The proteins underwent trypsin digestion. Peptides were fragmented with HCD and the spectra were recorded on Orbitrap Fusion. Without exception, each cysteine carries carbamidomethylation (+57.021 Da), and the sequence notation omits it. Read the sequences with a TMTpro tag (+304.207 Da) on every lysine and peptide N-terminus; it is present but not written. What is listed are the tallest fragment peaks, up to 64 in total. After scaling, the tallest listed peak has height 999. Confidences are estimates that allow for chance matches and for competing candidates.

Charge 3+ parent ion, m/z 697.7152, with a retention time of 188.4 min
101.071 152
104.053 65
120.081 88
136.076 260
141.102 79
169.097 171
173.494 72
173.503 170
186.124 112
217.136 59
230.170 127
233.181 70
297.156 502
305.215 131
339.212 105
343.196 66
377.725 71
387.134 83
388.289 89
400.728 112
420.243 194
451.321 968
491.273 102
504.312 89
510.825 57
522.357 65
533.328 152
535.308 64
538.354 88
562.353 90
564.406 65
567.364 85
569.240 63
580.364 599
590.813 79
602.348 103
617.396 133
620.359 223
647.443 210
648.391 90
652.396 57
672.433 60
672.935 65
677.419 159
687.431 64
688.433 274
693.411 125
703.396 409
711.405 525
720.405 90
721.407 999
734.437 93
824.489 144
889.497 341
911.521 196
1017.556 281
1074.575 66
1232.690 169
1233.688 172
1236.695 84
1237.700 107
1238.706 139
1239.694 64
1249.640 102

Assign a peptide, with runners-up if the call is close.
DLSTPAQYSLMEK
Chance of being right: 99%

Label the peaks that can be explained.
* 451.321 = y1
* 580.364 = y2
* 711.405 = y3
* 824.489 = y4
* 911.521 = y5
* 1074.575 = y6
* 420.243 = b1
* 533.328 = b2
* 620.359 = b3
* 721.407 = b4
* 889.497 = b6
* 1017.556 = b7
* 562.353 = y2-H2O
* 602.348 = b3-H2O
* 703.396 = b4-H2O
* 1249.640 = b9-H2O
* 693.411 = a4
* 141.102 = int. PA-CO
* 169.097 = int. PA
* 297.156 = int. PAQ
* 101.071 = immonium Q
* 104.053 = immonium M
* 136.076 = immonium Y
* 305.215 = tag ion

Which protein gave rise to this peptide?
Ras-related protein Rab-34 (Rab34, Q64008), residues 169 to 181 (other genes whose proteins hold it: 1).

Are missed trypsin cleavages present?
The peptide contains none.